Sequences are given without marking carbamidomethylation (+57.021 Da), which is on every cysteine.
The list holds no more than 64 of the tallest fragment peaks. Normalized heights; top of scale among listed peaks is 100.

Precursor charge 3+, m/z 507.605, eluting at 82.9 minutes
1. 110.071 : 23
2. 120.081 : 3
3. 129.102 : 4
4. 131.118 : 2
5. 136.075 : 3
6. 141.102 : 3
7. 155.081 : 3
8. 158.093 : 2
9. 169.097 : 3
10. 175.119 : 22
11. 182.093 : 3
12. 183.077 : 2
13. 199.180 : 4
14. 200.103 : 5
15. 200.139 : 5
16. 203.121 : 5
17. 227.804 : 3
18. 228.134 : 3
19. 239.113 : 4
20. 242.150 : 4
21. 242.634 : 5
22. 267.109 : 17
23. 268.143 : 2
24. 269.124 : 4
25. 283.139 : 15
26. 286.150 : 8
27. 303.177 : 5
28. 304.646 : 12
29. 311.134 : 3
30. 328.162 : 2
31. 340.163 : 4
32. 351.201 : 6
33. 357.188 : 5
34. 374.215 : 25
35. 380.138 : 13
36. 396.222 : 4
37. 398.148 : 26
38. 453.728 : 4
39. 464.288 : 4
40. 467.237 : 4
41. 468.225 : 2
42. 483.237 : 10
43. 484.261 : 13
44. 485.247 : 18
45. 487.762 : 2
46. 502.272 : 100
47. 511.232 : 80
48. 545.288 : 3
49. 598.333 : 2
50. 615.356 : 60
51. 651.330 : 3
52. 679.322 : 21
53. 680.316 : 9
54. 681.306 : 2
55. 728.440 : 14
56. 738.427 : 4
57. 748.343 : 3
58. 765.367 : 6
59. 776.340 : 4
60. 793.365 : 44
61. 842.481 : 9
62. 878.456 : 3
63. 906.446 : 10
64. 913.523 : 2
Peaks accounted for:
175.12 y1
303.18 y2
374.22 y3
502.27 y4
615.36 y5
728.44 y6
842.48 y7
913.52 y8
267.11 b2
398.15 b3
511.23 b4
304.65 b5++
679.32 b6
340.16 b6++
793.37 b7
906.45 b8
453.73 b8++
158.09 y1-NH3
286.15 y2-NH3
357.19 y3-NH3
484.26 y4-H2O
485.25 y4-NH3
598.33 y5-NH3
380.14 b3-H2O
776.34 b7-NH3
239.11 a2
483.24 a4
651.33 a6
765.37 a7
878.46 a8
141.10 int. PA-CO
169.10 int. PA
200.10 int. QA
200.14 int. NL-CO
228.13 int. NL
242.15 int. IQ
283.14 int. PAN
328.16 int. QAQ
396.22 int. LPAN
110.07 imm. H
Peptide call: HEMLPANLIQAQR
Confidence: almost certain, 99%
Formula: C65H109N21O19S; Calculated mass: 1519.7929 Da; Bonds covered: 11 of 12; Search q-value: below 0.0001; Order taken from the database: H1-E2

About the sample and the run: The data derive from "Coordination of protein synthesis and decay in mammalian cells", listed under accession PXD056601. In terms of species, the sample is from Mus musculus. Protease for the digest: trypsin. Acquisition details: instrument Orbitrap Exploris 480, fragmentation HCD.